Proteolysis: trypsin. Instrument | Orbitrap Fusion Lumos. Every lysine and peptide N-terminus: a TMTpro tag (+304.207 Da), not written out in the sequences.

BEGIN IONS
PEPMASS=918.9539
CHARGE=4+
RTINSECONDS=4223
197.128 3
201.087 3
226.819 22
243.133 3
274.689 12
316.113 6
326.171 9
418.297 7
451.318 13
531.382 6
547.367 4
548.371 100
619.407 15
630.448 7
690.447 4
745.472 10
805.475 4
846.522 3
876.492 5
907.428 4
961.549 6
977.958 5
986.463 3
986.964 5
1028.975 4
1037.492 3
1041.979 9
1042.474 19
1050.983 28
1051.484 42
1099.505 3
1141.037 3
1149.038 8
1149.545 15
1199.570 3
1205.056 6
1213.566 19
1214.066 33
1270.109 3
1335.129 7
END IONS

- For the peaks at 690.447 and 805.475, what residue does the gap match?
  Observed difference: 115.028. Matching residue: aspartate (D). Residue mass: 115.027.

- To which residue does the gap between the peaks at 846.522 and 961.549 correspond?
  The gap is 115.027, which matches asparagine (N) with deamidation, residue mass 115.027.

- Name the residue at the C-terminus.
  The residue is lysine (K).

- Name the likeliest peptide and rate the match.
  {"LLVDTN[Deamidated]GNNGEDHEGTEPVEIEAEDAAPK": 0.90, "LLVDTNGNN[Deamidated]GEDHEGTEPVEIEAEDAAPK": 0.05}
The peaks do not settle the modification site.

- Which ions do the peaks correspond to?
  197.128 internal PV | 201.087 internal EA | 243.133 internal EI | 274.689 y2^2 | 316.113 internal AED | 326.171 internal EPV | 418.297 b1 | 451.318 y1 | 531.382 b2 | 548.371 y2 | 619.407 y3 | 630.448 b3 | 690.447 y4 | 745.472 b4 | 805.475 y5 | 846.522 b5 | 907.428 b14^2 | 961.549 b6 | 977.958 b16-17^2 | 986.463 b16^2 | 986.964 b16^2 13C | 1041.979 b17-18^2 | 1042.474 b17-17^2 | 1050.983 b17^2 | 1051.484 b17^2 13C | 1099.505 b18^2 | 1149.038 b19^2 | 1149.545 b19^2 13C | 1205.056 b20-17^2 | 1213.566 b20^2 | 1214.066 y20^2 | 1270.109 b21^2

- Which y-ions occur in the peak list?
  y1, y2, y3, y4, y5 and y20.

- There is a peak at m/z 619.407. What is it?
  m/z 619.407: y3, the last 3 residues (APK), charge 1+.

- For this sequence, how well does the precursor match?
  The calculated value is m/z 918.9557, and the resulting error is -1.9 ppm.